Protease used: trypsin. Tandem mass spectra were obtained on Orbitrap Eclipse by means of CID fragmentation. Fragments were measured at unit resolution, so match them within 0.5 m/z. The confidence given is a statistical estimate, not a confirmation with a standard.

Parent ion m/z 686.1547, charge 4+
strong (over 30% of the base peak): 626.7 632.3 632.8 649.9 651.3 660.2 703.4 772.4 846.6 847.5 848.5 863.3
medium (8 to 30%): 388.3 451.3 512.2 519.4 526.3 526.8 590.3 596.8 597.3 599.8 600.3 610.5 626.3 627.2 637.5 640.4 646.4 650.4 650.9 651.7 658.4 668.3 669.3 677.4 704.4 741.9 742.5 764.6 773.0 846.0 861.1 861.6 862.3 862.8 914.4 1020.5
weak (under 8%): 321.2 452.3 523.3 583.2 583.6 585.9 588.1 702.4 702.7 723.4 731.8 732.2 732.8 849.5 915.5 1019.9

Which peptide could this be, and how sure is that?
(tmtpro)-VDALPGGHFYTK(tmtpro)PLWK(tmtpro) [near certain]

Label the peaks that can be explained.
{"y1": 451.3, "y1 iso1": 452.3, "b2": 519.4, "b8(2+)": 526.3, "b3": 590.3, "b9(2+)": 599.8, "b12(3+)": 632.8, "y2": 637.5, "b4": 703.4, "b4 iso1": 704.4, "b11(2+)": 731.8, "y7(2+) or a5": 772.4, "y8(2+)": 846.0, "y4": 847.5, "y4 iso1": 848.5, "b7 or y9(2+)": 914.4, "y12(2+)": 1020.5}